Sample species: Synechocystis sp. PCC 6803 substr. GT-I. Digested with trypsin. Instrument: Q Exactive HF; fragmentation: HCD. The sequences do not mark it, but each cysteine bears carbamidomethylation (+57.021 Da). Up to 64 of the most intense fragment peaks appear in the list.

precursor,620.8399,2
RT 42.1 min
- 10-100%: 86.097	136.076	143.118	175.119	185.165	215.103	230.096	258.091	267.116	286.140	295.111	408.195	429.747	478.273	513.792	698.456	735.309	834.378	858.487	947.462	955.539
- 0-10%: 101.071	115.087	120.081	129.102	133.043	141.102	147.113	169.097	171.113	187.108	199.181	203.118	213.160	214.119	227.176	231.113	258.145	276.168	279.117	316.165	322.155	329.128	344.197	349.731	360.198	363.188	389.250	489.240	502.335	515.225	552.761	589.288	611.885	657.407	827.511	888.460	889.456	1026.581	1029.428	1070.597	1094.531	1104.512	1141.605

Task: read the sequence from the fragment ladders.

The precursor, m/z 620.8399 with charge state 2+, has neutral mass 1239.665 Da.

y series (read from the C-terminus; start 19.018, water plus a proton):
y1 175.119: +156.101 = R
y2 276.168: +101.049 = T
y3 389.250: +113.082 = L/I
y4 502.335: +113.085 = L/I
y6 698.456: +196.121 = a gap that fits P + V (order open)
y7 858.487: +160.031 = C(+57.02)
y8 955.539: +97.052 = P
y9 1026.581: +71.042 = A
y10 1141.605: +115.024 = tentatively D
Intact peptide (MH+) less the final y ion: 99.07 = V

b series, read from the N-terminus, starting from a proton (1.007):
b2 215.103: +214.096 = a gap that fits D + V (order open)
b3 286.140: +71.037 = A

Partial sequence: V[gap 115.024]APC[gap 196.121]LLTR. Mass does not tell L from I, so L stands for either.

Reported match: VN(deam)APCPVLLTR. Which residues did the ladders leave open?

115.024: N(deam), 115.027 by calculation
196.121: PV, 196.121 by calculation
The whole peptide comes to 1239.665 Da, against 1239.665 measured.

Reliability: secure
Ions assigned: y1 (175.119), y2 (276.168), y3 (389.250), y4 (502.335), y6 (698.456), y6^2+ (349.731), y7 (858.487), y7^2+ (429.747), y8 (955.539), y8^2+ (478.273), y9 (1026.581), y9^2+ (513.792), y10 (1141.605), b2 (215.103), b3 (286.140), a2 (187.108), a3 (258.145), int. AP-28 (141.102), int. AP (169.097), int. VL-28 (185.165), int. LL-28 (199.181), int. VL (213.160), int. LL (227.176), int. PC-28 (230.096), int. PC (258.091), int. APC (329.128), imm(L/I) (86.097), imm(C(cam)) (133.043)